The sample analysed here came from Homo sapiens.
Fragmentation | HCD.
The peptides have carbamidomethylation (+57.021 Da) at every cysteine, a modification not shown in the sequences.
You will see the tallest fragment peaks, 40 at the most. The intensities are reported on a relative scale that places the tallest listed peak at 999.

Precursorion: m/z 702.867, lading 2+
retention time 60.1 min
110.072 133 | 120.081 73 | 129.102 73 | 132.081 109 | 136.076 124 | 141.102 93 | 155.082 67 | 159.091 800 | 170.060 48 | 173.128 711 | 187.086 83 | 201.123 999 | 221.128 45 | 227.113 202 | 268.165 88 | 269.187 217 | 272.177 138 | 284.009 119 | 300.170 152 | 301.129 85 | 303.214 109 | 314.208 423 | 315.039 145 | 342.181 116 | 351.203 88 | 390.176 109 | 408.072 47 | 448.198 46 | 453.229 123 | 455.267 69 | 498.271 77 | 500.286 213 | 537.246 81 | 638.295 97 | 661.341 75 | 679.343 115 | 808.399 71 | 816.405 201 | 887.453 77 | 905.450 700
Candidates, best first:
1) SLLWPGLTFYHA (confidence 99%)
Modified residues: none
Calculated monoisotopic mass: 1403.7238 Da
Explained intensity: 76%
Bond coverage: 8 of 11
Organism: Homo sapiens
Residues the ladder does not order: S1-L2, G6-L7, H11-A12
Fragment matches: [(110.072, "Imm-H"), (120.081, "Imm-F"), (136.076, "Imm-Y"), (155.082, "int. PG"), (159.091, "Imm-W"), (173.128, "a2"), (201.123, "b2"), (227.113, "y2"), (268.165, "int. PGL"), (272.177, "int. LW-CO"), (300.170, "int. LW"), (301.129, "int. YH"), (314.208, "b3"), (390.176, "y3"), (448.198, "int. FYH"), (453.229, "y8++"), (500.286, "b4"), (537.246, "y4"), (638.295, "y5"), (679.343, "int. PGLTFY"), (808.399, "y7"), (905.450, "y8")]